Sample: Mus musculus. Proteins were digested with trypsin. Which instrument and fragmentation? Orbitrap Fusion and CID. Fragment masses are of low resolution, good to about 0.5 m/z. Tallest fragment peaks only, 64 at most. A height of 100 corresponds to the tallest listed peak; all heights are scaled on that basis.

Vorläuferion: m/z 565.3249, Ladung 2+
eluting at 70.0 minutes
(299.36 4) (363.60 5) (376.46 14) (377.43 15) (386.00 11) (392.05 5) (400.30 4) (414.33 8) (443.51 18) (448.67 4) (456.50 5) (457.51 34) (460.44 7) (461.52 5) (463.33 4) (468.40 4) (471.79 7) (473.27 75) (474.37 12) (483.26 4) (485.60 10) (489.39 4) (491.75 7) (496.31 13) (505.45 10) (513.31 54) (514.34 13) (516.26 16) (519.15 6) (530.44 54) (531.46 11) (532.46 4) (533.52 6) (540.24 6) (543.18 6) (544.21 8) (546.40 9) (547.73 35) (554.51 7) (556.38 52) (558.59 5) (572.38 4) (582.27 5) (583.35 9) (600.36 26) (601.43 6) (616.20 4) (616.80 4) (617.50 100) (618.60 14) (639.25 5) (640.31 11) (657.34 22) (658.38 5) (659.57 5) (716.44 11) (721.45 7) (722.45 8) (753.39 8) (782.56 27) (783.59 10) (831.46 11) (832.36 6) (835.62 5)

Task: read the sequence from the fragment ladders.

Precursor m/z 565.3249 at 2+ works out to 1128.635 Da neutral mass.

y-ion ladder, read starting at the C-terminus, from H2O plus a proton (19.018):
y1 376.46: +357.44 = K(+229.16)
y3 530.44: +153.98 = a mass that would fit G + P
y4 617.50: +87.06 = S
y5 716.44: +98.94 = V
y6 831.46: +115.02 = D
From the last y ion up to MH+: 298.18 = an open gap

Stepping through the b ions from the N-terminus, beginning from a proton (1.007):
b 299.36: +298.35 = an open gap
b 414.33: +114.97 = D
b 513.31: +98.98 = V
b 600.36: +87.05 = S
b 657.34: +56.98 = G
Remaining mass between the last b ion and MH+ - H2O: 454.29 = a mass that would fit K(+229.16) + P

Joining the ladders at b 657.34 and y 376.46: 96.85 = P

Reading, N- to C-terminus: {298.35}DVSGPK[+229.1629] (unresolved stretches are given as masses).

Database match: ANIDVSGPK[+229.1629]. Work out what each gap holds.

298.35 = ANI (calculated 298.164)
Whole peptide: calculated 1128.634 Da, measured 1128.635.

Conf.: 0.99
Fragment assignments: b(3)+ = 299.36 | y(1)+ = 376.46 | b(4)+ = 414.33 | y(2)+ or y(7)++ = 473.27 | b(5)-NH3+ = 496.31 | b(5)+ = 513.31 | b(5)+ isotope = 514.34 | y(3)+ = 530.44 | y(3)+ isotope = 531.46 | p-H2O++ = 556.38 | a(6)+ = 572.38 | b(6)-H2O+ = 582.27 | b(6)-NH3+ = 583.35 | b(6)+ = 600.36 | b(6)+ isotope = 601.43 | y(4)+ = 617.50 | y(4)+ isotope = 618.60 | b(7)-NH3+ = 640.31 | b(7)+ = 657.34 | b(7)+ isotope = 658.38 | y(5)+ = 716.44 | y(6)+ = 831.46 | y(6)+ isotope = 832.36